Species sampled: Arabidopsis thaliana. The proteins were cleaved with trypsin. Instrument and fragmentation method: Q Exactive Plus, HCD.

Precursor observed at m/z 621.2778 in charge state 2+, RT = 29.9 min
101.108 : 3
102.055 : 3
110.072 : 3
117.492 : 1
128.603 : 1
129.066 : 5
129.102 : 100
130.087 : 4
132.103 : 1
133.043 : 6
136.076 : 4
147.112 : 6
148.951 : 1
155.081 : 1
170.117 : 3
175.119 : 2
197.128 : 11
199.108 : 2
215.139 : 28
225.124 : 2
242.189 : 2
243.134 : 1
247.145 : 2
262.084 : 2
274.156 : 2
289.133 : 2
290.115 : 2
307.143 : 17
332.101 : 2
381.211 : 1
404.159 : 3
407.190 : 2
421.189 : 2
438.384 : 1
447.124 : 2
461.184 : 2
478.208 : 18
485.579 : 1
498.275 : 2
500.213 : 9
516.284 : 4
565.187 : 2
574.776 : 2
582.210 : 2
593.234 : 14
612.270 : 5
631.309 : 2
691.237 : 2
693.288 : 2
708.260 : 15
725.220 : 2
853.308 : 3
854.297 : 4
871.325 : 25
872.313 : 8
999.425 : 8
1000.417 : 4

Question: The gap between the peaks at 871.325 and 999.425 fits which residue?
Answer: The match is lysine (K): gap 128.100, residue mass 128.095.

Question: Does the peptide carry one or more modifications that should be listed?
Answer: Yes, report carbamidomethylation on C9.

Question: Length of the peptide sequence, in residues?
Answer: Peptide length = 10 residues.

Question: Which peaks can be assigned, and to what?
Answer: 101.108 (imm. K); 102.055 (a1+); 129.102 (y1-H2O+); 130.087 (y1-NH3+); 133.043 (imm. C(cam)); 136.076 (imm. Y); 147.112 (y1+); 215.139 (a2+); 225.124 (b2-H2O+); 243.134 (b2+); 289.133 (y2-H2O+); 290.115 (y2-NH3+); 307.143 (y2+); 332.101 (int. GNC[Carbamidomethyl]); 404.159 (y3-NH3+); 407.190 (int. KYD); 421.189 (y3+); 461.184 (y4-NH3+); 478.208 (y4+); 500.213 (y8++); 516.284 (b4-H2O+); 593.234 (y5+); 612.270 (parent-H2O++); 631.309 (b5-H2O+); 691.237 (y6-NH3+); 708.260 (y6+); 853.308 (y7-H2O+); 854.297 (y7-NH3+); 871.325 (y7+); 999.425 (y8+)

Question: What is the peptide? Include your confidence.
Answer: EIKYDDGNC[Carbamidomethyl]K
Match confidence: 0.99